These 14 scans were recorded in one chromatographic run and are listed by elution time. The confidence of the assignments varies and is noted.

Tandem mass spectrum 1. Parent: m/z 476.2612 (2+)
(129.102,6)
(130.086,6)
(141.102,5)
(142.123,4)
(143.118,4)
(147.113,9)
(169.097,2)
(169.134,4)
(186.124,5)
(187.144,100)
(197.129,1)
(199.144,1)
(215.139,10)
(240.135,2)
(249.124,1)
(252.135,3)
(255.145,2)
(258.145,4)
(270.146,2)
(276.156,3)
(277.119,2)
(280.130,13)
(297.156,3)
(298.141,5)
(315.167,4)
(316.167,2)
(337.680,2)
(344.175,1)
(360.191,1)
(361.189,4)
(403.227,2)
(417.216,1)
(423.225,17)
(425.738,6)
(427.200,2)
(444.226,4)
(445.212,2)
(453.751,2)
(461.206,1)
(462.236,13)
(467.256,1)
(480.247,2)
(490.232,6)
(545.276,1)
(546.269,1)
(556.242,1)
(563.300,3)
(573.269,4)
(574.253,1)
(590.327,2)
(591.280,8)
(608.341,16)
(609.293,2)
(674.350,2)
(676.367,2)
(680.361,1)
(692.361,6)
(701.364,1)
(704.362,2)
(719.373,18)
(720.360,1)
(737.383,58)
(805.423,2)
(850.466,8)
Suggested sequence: TIEK[Carbamidomethyl]FEK, 0.75
Explained peaks: y1-H2O 129.102; y1-NH3 130.086; y1 147.113; a2 187.144; b2-H2O 197.129; b2 215.139; FE-CO internal 249.124; y2-H2O 258.145; y2 276.156; FE internal 277.119; EK[Carbamidomethyl]-H2O internal 297.156; EK[Carbamidomethyl] internal 315.167; y5-H2O++ 360.191; y3 423.225; y6++ 425.738; EK[Carbamidomethyl]F-H2O internal 444.226; EK[Carbamidomethyl]F internal 462.236; p-H2O++ 467.256; y4-H2O 590.327; EK[Carbamidomethyl]FE internal 591.280; y4 608.341; b5 676.367; y5-H2O 719.373; y5-NH3 720.360; y5 737.383; y6 850.466

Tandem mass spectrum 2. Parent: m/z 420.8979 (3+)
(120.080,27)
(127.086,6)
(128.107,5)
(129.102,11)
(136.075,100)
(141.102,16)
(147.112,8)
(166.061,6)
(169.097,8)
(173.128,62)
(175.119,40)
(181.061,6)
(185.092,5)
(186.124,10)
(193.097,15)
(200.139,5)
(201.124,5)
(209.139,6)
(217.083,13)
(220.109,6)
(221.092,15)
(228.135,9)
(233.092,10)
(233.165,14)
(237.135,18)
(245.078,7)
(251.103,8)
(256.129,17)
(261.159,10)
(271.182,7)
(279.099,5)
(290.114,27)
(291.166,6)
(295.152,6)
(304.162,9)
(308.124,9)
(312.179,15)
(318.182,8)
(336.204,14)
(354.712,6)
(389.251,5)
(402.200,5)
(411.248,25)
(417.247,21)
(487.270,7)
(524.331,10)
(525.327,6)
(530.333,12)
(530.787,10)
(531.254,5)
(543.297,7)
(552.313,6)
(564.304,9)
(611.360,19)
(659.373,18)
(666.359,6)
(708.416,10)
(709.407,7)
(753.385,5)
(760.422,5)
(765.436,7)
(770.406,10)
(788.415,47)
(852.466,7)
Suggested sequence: SISK[Carbamidomethyl]EEILER, 0.75
Explained peaks: a2 173.128; y1 175.119; b2 201.124; b4-H2O++ 228.135; y2 304.162; SK[Carbamidomethyl]E internal 402.200; y3 417.247; y7++ 487.270; y4 530.333; y8++ 530.787; y5 659.373; y6-H2O 770.406; y6 788.415

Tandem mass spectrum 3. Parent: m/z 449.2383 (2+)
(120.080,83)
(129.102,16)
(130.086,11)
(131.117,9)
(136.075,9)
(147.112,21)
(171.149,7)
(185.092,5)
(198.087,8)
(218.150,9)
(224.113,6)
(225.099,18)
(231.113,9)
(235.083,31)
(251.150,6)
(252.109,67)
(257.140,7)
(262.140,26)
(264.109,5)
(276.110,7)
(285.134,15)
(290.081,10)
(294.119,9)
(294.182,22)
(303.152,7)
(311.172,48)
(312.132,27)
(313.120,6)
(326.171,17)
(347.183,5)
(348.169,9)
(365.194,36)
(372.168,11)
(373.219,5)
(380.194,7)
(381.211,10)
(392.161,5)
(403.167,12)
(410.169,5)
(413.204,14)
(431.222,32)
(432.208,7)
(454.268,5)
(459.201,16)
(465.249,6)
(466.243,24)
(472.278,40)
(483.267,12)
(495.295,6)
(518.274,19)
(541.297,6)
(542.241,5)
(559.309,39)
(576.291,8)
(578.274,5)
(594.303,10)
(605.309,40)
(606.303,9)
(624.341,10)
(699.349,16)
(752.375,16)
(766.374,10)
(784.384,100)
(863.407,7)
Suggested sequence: ID[Dehydrated]GASPLDK, 0.80 / IDGAS[Dehydrated]PLDK, 0.05
Protein's organism: Mus musculus
Explained peaks for the leading candidate: y1-H2O 129.102; y1-NH3 130.086; y1 147.112; y2 262.140; PLD internal 326.171; SPLD internal 413.204; y4-H2O 454.268; y4 472.278; y5-H2O 541.297; y5 559.309; y8-H2O 766.374; y8 784.384

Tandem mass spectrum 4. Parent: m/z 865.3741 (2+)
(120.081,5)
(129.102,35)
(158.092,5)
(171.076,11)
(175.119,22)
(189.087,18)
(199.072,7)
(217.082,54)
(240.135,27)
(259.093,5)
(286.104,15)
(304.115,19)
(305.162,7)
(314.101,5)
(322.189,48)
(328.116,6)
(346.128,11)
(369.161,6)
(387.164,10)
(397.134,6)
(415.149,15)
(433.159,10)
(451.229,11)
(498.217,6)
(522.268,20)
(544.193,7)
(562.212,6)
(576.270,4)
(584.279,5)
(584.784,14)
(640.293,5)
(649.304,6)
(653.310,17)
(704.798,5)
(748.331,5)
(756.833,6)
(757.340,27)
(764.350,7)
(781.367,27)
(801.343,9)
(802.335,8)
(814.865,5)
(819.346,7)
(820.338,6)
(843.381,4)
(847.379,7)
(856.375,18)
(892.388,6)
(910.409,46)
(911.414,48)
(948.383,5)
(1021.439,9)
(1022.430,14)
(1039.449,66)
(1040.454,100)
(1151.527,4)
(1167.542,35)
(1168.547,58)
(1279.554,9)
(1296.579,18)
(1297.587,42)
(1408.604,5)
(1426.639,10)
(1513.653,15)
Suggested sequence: TDSEEKEEQMAEFR selected as M+1, 0.99
Formula: C70H109N19O30S | Bonds covered: 12 of 13 | Protein's organism: Mus musculus | Order taken from the database: T1-D2
Explained peaks: immonium F 120.081; y1-NH3 158.092; y1 175.119; a2 189.087; b2-H2O 199.072; b2 217.082; EE internal 259.093; b3-H2O 286.104; b3 304.115; y2-NH3 305.162; y2 322.189; SEE-H2O internal 328.116; SEE internal 346.128; b4-H2O 415.149; b4 433.159; y3 451.229; y4 522.268; b5-H2O 544.193; y9++ 584.279; y9++ isotope 584.784; y10-NH3++ 640.293; y5 653.310; y11-NH3++ 704.798; y12-NH3++ 748.331; y12++ 756.833; y12++ isotope 757.340; y6-NH3 764.350; y6 781.367; b7 819.346; p-NH3++ 856.375; y7-H2O 892.388; y7 910.409; y7 isotope 911.414; b8 948.383; y8-H2O 1021.439; y8-NH3 1022.430; y8 1039.449; y8 isotope 1040.454; y9 1167.542; y9 isotope 1168.547; y10-NH3 1279.554; y10 1296.579; y10 isotope 1297.587; y11-NH3 1408.604

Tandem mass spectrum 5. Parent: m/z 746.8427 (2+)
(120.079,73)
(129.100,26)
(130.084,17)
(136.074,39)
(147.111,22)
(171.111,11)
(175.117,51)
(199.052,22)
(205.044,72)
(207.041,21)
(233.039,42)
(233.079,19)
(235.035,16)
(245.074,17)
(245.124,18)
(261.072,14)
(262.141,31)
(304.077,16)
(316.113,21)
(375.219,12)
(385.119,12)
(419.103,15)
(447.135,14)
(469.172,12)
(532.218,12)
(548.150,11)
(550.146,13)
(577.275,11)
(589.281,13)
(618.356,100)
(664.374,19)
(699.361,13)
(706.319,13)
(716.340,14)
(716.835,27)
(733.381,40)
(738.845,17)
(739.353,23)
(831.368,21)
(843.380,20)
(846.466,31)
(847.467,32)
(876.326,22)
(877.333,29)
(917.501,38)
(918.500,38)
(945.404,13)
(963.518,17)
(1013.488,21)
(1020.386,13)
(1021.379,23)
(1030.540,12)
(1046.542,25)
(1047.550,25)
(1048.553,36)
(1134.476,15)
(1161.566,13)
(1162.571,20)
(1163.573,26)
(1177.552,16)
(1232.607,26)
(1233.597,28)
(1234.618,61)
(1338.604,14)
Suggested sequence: unidentified

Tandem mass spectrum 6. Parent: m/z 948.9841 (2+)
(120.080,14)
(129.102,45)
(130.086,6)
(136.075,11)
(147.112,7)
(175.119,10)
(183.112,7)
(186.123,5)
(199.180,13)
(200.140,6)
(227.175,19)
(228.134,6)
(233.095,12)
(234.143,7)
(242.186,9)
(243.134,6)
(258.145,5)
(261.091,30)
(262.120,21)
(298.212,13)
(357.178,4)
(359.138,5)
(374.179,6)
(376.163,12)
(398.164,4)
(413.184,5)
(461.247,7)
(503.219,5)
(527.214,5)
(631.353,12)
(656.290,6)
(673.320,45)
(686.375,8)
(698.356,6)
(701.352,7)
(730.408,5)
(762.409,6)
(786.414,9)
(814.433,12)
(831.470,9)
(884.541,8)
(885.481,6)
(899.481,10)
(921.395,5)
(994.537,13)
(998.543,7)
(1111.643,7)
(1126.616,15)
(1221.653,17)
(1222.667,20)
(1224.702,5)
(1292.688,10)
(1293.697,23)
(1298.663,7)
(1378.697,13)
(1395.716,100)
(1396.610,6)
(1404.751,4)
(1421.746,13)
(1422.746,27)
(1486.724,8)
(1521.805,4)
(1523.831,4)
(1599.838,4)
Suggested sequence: FNNVEAGK[Carbamyl]YTVGLGQTR, 0.90
Formula: C82H129N25O27 | Bonds covered: 10 of 16 | Protein's organism: Mus musculus | Order taken from the database: F1-N2, G7-K8, T10-V11, G12-L13, G14-T16
Explained peaks: immonium F 120.080; immonium Y 136.075; y1 175.119; GLG internal 228.134; TVG internal 258.145; b2 262.120; VEAG internal 357.178; b3-NH3 359.138; b3 376.163; y4 461.247; y6 631.353; y8-NH3 814.433; y8 831.470; y9 994.537; y11 1222.667; y12 1293.697; y13 1422.746; y14 1521.805

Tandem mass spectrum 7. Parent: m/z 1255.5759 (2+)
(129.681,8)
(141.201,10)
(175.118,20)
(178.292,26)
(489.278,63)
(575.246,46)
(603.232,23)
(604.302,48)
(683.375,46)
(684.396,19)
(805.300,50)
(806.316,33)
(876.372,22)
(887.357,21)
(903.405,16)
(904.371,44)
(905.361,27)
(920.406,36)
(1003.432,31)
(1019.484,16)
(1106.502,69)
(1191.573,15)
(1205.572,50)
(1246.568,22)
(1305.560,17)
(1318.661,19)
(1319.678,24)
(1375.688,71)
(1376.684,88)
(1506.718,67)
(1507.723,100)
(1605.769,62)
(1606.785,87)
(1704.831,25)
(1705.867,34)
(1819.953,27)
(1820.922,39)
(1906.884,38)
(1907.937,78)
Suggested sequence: YMNGHSDVVMGLVSVNSDDLNSR selected as M+1, 0.99
Formula: C103H165N31O38S2 | Bonds covered: 13 of 22 | Protein's organism: Mus musculus | Order taken from the database: Y1-H5, S6-D7, N16-D18, L20-S22
Explained peaks: y1 175.118; y4 489.278; b5 603.232; y5 604.302; b7 805.300; b8 904.371; y8 920.406; b9 1003.432; y9 1019.484; y10 1106.502; y11 1205.572; p-NH3++ 1246.568; y12 1318.661; y13 1375.688; y13 isotope 1376.684; y14 1506.718; y14 isotope 1507.723; y15 1605.769; y15 isotope 1606.785; y16 1704.831; y18 1906.884

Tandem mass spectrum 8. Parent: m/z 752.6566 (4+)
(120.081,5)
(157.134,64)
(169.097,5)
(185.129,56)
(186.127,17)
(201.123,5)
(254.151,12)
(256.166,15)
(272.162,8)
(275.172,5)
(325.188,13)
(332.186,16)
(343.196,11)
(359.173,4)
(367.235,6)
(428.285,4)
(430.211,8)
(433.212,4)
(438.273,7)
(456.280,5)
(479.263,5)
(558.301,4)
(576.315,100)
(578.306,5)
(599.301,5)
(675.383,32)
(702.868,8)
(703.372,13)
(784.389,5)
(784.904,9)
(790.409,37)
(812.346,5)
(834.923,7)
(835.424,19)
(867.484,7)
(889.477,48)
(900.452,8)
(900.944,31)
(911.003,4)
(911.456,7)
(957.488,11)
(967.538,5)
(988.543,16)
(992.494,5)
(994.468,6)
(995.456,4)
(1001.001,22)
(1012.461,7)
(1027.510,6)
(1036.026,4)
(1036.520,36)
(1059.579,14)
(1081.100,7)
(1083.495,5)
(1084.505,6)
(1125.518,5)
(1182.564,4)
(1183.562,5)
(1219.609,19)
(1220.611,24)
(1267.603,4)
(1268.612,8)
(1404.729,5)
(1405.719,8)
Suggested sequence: LDNASAFQGAVISPHYDSLLVK[Carbamidomethyl]VIAHGK, 0.25
Explained peaks: immonium F 120.081; a2 201.123; y15++ 867.484; y16++ 911.003; y17++ 967.538; y20++ 1081.100

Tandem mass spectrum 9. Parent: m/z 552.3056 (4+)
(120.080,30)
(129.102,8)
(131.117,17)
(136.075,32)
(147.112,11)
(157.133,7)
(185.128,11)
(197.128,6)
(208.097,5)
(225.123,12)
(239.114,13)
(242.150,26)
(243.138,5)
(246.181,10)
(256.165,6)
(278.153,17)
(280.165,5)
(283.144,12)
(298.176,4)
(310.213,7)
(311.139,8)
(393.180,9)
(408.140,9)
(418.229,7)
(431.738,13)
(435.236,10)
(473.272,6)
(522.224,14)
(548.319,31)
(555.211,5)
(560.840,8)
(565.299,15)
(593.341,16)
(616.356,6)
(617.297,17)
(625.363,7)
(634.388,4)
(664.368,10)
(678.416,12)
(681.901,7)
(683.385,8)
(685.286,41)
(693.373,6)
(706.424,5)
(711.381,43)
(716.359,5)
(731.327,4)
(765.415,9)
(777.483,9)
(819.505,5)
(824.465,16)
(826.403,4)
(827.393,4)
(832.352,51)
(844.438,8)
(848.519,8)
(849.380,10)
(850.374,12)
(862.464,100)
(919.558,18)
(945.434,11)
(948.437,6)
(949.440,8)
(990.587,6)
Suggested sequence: QKTEDELLETSLK[Carbamidomethyl]LNLFK, 0.40
Explained peaks: b2-H2O++ 120.080; y1-H2O 129.102; y1 147.112; y9++ 560.840; y10-H2O++ 616.356; y10++ 625.363; y5 634.388; y11++ 681.901; y17+++ 693.373; b6 731.327; y6 819.505; b7-H2O 826.403; b7-NH3 827.393

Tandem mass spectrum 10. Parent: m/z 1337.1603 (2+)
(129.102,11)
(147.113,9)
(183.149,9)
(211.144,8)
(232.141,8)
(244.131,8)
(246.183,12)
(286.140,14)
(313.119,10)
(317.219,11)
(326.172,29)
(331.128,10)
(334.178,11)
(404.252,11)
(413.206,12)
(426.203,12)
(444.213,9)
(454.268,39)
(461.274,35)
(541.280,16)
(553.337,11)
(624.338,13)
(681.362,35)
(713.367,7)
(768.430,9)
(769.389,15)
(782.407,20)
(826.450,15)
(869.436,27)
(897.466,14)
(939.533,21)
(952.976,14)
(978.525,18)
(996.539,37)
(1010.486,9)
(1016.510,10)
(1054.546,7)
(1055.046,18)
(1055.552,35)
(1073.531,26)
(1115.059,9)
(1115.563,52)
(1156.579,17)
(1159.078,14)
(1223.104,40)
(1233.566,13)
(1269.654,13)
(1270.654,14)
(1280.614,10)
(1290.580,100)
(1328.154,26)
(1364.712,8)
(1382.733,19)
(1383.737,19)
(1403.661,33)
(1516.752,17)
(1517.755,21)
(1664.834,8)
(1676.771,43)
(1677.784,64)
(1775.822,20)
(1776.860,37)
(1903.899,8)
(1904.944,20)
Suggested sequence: IDGASPLDKVC[Carbamidomethyl]LIGC[Carbamidomethyl]GFSTGYGSAVK selected as M+1, 0.99
Formula: C116H186N30O38S2 | Bonds covered: 19 of 25 | Protein's organism: Mus musculus | Order taken from the database: I1-G3, A4-S5, P6-K9
Explained peaks: y1-H2O 129.102; y1 147.113; PL-CO internal 183.149; PL internal 211.144; DK internal 244.131; y2 246.183; b3 286.140; y3 317.219; PLD internal 326.172; DGAS internal 331.128; y4 404.252; SPLD internal 413.206; b5-H2O 426.203; b5 444.213; PLDK internal 454.268; y5 461.274; PLDKV internal 553.337; y6 624.338; y7 681.362; PLDKVC[Carbamidomethyl] internal 713.367; y8 782.407; y9 869.436; b9 897.466; b10-H2O 978.525; b10 996.539; y10 1016.510; y11 1073.531; y21++ 1115.059; y21++ isotope 1115.563; b11 1156.579; y12 1233.566; b12 1269.654; b12 isotope 1270.654; y13 1290.580; p-NH3++ 1328.154; b13-H2O 1364.712; b13 1382.733; b13 isotope 1383.737; y14 1403.661; y15 1516.752; y15 isotope 1517.755; y16 1676.771; y16 isotope 1677.784

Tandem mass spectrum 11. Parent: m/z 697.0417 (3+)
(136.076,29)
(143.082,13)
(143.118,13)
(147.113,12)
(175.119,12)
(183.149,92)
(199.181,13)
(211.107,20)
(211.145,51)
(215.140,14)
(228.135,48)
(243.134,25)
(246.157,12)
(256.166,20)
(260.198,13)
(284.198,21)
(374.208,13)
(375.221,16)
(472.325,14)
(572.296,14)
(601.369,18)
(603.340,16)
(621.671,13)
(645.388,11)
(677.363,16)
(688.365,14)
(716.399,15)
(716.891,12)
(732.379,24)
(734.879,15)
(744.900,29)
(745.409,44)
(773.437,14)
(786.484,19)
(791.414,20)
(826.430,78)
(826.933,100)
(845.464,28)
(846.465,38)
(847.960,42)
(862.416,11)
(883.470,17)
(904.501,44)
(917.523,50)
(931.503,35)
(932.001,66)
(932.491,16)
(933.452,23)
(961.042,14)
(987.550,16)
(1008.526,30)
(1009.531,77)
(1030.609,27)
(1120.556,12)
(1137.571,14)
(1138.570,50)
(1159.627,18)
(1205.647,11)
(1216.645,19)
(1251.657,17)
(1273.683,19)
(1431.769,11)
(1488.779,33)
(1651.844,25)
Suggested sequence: VQPIYGGTNEIMK[Carbamidomethyl]ELIAR, 0.75
Explained peaks: immonium Y 136.076; y1 175.119; b2-NH3 211.107; b2 228.135; y2 246.157; PIY internal 374.208; y4 472.325; y5 601.369; y12++ 716.399; y13++ 744.900; y6 786.484; y14++ 826.430; y14++ isotope 826.933; y7 917.523; y16++ 931.503; y16++ isotope 932.001; y8 1030.609; y10 1273.683; y12 1431.769; b13 1488.779; y14 1651.844

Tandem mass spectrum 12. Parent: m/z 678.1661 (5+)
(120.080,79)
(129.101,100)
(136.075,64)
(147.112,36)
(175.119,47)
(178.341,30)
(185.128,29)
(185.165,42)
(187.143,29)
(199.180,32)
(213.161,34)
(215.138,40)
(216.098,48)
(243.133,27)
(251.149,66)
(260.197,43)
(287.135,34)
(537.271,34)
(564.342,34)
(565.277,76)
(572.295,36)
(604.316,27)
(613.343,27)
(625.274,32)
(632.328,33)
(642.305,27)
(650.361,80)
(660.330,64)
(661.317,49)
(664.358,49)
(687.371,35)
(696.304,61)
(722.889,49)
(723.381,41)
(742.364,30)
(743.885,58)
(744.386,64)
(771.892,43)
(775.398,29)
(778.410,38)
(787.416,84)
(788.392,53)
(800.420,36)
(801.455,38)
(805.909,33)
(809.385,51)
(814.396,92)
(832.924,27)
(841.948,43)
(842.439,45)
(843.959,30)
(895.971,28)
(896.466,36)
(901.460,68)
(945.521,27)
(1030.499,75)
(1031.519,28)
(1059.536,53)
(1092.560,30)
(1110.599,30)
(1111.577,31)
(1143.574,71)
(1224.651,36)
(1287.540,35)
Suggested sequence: IHTIVISVQHNEDITLEAMQEALK[Carbamidomethyl]EQVIK, 0.30
Explained peaks: y1-H2O 129.101; y1 147.112; b2 251.149; y2 260.197; b5 564.342; b11-NH3++ 613.343; y11++ 687.371; y12++ 722.889; b13++ 743.885; b13++ isotope 744.386; y13-H2O++ 778.410; y13++ 787.416; b14++ 800.420; b15-H2O++ 841.948; b15-NH3++ 842.439; y14++ 843.959

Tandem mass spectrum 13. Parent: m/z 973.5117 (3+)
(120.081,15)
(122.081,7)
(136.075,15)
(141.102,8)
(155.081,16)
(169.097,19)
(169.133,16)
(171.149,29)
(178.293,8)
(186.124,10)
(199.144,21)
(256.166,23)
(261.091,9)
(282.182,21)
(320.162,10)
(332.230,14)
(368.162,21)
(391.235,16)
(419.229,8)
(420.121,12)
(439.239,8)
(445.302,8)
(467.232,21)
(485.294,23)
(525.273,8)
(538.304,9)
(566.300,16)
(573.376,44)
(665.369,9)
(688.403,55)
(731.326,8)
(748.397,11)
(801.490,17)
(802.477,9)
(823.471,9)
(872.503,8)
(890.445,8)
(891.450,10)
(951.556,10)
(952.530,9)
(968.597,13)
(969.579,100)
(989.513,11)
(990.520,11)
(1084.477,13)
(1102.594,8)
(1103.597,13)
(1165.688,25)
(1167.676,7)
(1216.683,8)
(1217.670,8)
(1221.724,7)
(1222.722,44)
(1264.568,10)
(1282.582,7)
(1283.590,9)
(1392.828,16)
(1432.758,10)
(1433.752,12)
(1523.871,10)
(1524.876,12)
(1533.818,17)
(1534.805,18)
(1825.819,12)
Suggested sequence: VVGYFVSGC[Carbamidomethyl]DPTIMGIGPVPAINGALK[Carboxymethyl]K, 0.65
Explained peaks: immonium F 120.081; immonium Y 136.075; PA-CO internal 141.102; GP internal 155.081; PA internal 169.097; a2 171.149; b2 199.144; b3 256.166; PAI internal 282.182; VGY internal 320.162; GYF internal 368.162; a4 391.235; b4 419.229; SGC[Carbamidomethyl]D internal 420.121; VGYF internal 467.232; y9++ 485.294; a5 538.304; b5 566.300; b6 665.369; y6 688.403; y7 801.490; y9 969.579; b10 1084.477; y11 1165.688; y12 1222.722; b12-H2O 1264.568; b12 1282.582; b12 isotope 1283.590; y14 1392.828; y15 1523.871; y15 isotope 1524.876

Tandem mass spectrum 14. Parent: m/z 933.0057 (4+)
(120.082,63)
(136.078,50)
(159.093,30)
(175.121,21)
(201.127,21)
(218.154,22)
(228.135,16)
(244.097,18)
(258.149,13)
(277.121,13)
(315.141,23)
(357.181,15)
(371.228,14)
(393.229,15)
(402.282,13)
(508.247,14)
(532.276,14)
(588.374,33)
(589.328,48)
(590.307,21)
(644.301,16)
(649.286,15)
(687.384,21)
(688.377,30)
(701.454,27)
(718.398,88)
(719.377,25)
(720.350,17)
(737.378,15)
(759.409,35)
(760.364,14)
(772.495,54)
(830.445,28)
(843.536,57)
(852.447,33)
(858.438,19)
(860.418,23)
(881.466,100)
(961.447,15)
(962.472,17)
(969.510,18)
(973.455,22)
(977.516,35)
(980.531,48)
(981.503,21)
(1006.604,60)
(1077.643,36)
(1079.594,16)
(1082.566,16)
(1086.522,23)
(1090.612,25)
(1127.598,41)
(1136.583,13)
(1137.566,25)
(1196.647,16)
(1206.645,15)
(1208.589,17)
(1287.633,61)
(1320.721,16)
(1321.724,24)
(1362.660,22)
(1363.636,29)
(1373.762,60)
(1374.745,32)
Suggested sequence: SLLELGGNNAIIAFEDADLSLVVPSVLFAAVGTAGQR selected as M+1, 0.90
Formula: C167H271N43O53 | Bonds covered: 11 of 36 | Protein's organism: Mus musculus | Order taken from the database: S1-L2, L3-A10, I12-V23, P24-V26, V31-G32, T33-Q36
Explained peaks: immonium F 120.082; y1 175.121; b2 201.127; LGG internal 228.135; ELGG internal 357.181; y5 532.276; y14++ 687.384; y7 688.377; y8 759.409; y9 830.445; b10 969.510; y10 977.516; b11 1082.566; y11 1090.612; y14 1373.762

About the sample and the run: Source organism: Mus musculus. The study asks how amino acids regulate ammonia removal and shows that SIRT4 removes lysine carbamylation from ornithine transcarbamylase (OTC K307) to inactivate it. These two runs are carbamyl-lysine-enriched peptide analyses of mouse liver, used to screen for carbamylated proteins. Experimental condition: material: liver; extract: carbamyl-lysine peptide immunoenrichment. Proteins were cut into peptides with trypsin. MS2 spectra: HCD, acquired on Orbitrap Fusion Lumos.